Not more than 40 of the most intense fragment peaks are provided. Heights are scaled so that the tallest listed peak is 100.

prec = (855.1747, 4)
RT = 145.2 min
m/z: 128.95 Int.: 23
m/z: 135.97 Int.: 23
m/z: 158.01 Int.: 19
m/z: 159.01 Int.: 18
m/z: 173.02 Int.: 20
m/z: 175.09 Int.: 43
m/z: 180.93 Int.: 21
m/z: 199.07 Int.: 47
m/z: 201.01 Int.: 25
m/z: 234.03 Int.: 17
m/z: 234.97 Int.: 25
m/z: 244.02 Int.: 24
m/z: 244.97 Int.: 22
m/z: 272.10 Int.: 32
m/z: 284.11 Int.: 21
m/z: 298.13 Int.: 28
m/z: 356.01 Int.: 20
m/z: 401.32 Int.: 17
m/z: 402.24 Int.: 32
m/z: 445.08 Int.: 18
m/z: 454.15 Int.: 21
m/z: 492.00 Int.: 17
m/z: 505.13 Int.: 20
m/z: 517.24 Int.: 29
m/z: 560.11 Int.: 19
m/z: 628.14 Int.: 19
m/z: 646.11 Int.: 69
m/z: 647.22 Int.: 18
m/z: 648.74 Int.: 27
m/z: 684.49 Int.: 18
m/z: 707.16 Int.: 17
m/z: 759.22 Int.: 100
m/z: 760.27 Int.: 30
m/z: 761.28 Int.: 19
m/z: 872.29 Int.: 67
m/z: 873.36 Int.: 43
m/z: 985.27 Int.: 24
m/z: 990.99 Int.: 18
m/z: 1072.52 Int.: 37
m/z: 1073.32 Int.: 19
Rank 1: QKDVDKEFYLFPTVFDEN[Deamidated]ESLLLEDNIR
Estimated confidence: 50%
Close rivals: Q[Deamidated]KDVDKEFYLFPTVFDENESLLLEDNIR 10%
These differ only in where the modification sits.
Fragment ions (top candidate):
b2++: 128.95
imm(Y): 135.97
y1-NH3: 158.01
y1: 175.09
y3: 402.24
b4-NH3: 454.15
y4: 517.24
y5-H2O: 628.14
y5: 646.11
y5 13C: 647.22
b11++: 707.16
y6: 759.22
y6 13C: 760.27
y7: 872.29
y7 13C: 873.36
y8: 985.27
y9: 1072.52

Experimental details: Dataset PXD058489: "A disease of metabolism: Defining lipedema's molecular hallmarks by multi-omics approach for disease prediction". The sample is from Homo sapiens. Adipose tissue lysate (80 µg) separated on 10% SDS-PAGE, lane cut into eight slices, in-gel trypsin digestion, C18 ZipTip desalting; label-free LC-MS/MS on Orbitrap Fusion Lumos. Conditions of this sample: run type: fraction series; material: subcutaneous adipose tissue; fraction: gel slice 1. Protease: trypsin. The mass spectrometer used for acquisition was Orbitrap Fusion Lumos. The fragment scans are low resolution (about ±0.5 m/z).